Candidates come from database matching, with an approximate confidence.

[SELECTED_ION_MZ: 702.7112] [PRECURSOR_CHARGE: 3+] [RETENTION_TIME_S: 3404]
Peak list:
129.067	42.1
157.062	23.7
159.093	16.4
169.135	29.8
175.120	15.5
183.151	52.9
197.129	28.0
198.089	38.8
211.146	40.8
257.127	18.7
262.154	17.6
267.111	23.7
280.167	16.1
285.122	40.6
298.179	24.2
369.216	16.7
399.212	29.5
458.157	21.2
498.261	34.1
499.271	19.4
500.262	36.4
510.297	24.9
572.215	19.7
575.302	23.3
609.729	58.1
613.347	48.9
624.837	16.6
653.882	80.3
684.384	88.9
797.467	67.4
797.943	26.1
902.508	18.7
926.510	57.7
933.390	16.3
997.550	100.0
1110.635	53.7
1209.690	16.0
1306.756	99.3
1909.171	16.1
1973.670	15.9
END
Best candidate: AGSSPLSAEPVLAELALTHSR
ID confidence: 0.99
Other possibilities: n/a
Modifications: none
Formula: C91H152N26O31
Monoisotopic mass: 2105.1117 Da
Intensity explained: 77%
Protein match: Conserved oligomeric Golgi complex subunit 4 (LOC113501375, A0A7E5WCD6)
Observed mass: 2105.112 Da
Peaks accounted for:
ion	m/z
y(1) +R	175.12
y(2) +S	262.15
y(3) +H	399.21
y(4) +T	500.26
y(5) +L	613.35
y(6) +A	684.38
y(7) +L	797.47
y(8) +E	926.51
y(9) +A	997.55
y(10) +L	1110.64
y(12) +PV	1306.76
y(12) 2+	653.88
y(17) 2+	902.51
b(2) +AG	129.07
b(3)-H2O	198.09
b(4)-H2O	285.12
int(PV-CO)	169.14
int(PL-CO)	183.15
int(PV)	197.13
int(PL)	211.15
int(SPL-H2O)	280.17
int(SPL)	298.18
int(PLSA)	369.22
int(PLSAE)	498.26
int(PVLAE)	510.30

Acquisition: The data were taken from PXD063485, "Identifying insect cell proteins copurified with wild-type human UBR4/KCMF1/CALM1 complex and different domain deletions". The sample originates from Trichoplusia ni. Sample details: strain: High Five cells; material: purified recombinant human UBR4/KCMF1/CALM1 complex with copurified insect proteins; extract: HisTrap affinity and size-exclusion purification. Peptides were produced with trypsin as the protease. MS/MS on Orbitrap Exploris 480, fragmentation by HCD.